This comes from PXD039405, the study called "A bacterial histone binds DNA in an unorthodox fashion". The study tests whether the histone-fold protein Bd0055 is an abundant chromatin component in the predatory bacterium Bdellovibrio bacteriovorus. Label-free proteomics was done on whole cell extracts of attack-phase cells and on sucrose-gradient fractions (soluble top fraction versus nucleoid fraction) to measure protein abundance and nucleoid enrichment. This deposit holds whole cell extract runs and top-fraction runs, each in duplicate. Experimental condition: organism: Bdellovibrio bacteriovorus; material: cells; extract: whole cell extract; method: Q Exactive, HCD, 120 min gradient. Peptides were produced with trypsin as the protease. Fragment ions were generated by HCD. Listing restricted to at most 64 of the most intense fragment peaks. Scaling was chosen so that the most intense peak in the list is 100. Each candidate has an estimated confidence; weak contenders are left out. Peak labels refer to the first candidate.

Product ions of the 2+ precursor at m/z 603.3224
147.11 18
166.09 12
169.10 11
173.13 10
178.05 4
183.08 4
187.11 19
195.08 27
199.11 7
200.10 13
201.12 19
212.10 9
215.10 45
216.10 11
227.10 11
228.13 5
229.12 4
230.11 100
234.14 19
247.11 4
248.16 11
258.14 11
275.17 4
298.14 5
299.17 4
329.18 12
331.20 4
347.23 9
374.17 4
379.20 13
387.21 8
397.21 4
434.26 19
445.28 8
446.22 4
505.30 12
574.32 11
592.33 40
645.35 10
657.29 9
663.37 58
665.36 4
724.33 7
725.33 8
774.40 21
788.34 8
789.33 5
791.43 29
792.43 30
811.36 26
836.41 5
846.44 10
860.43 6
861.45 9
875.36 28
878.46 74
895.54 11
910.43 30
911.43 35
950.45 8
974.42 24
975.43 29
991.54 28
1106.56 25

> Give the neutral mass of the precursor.
1204.630 Da, i.e. (m/z − 1.00728) × 2.

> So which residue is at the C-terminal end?
That is lysine (K).

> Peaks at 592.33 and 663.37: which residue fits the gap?
It works out to 71.04, which fits alanine (A) (residue mass 71.04).

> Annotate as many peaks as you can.
147.11 (y1); 173.13 (internal-LS-CO); 187.11 (a2); 200.10 (internal-QA); 201.12 (internal-LS); 212.10 (internal-ASA-H2O); 215.10 (b2); 216.10 (internal-SQ); 229.12 (internal-DL); 230.11 (internal-ASA); 234.14 (y2); 329.18 (internal-LSQ); 347.23 (y3); 374.17 (internal-SQAS); 387.21 (y8-H2O++); 397.21 (b4-H2O); 434.26 (y4); 505.30 (y5); 574.32 (y6-H2O); 592.33 (y6); 645.35 (y7-H2O); 663.37 (y7); 774.40 (y8-NH3); 791.43 (y8); 792.43 (y8 isotope); 860.43 (y9-H2O); 861.45 (y9-NH3); 878.46 (y9); 991.54 (y10); 1106.56 (y11)

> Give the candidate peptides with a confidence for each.
VDLSQASASLSK
Confidence: 99%
Next best: none

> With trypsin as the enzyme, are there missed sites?
The peptide contains none.

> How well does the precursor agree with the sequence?
The expected m/z is 603.3222, making the error +0.3 ppm.

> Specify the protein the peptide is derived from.
FecR protein domain-containing protein (AZI85_03870, A0A150WL90, Bdellovibrio bacteriovorus), residues 147 to 158; it is shared, with other genes numbering 3.